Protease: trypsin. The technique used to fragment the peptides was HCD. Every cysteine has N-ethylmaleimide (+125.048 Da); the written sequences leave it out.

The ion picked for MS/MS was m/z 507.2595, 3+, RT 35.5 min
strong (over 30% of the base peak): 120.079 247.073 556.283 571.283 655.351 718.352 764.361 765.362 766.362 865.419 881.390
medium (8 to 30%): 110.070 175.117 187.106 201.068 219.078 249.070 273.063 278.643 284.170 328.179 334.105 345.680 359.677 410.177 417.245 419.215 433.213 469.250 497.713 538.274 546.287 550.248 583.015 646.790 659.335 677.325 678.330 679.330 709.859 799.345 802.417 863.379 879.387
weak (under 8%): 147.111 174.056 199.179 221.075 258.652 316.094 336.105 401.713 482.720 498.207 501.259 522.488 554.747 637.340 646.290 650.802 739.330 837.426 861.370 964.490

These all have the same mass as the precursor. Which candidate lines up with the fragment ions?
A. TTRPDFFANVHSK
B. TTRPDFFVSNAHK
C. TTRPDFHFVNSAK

B.

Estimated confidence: confident
Fragment ions:
110.07: immonium H
120.08: immonium F
147.11: y1
187.11: internal-VS
278.64: y5(2+)
284.17: y2
328.18: y6(2+)
359.68: b6(2+)
401.71: y7(2+)
410.18: internal-SNAH
433.21: b7(2+)
469.25: y4
501.26: p-18(3+)
538.27: y5-18
556.28: y5
571.28: b5
637.34: y6-18
655.35: y6
659.34: y11(2+)
678.33: b12-18(2+)
709.86: y12(2+)
718.35: b6
802.42: y7
837.43: a7
865.42: b7
964.49: b8
Likely co-fragmented peptide: MDSMELER, charge 2, m/z 505.72; its peaks: y1 175.12, b2 247.07, b3 334.11, y3 417.25, y4 546.29, y5 677.33, y6 764.36, y7 879.39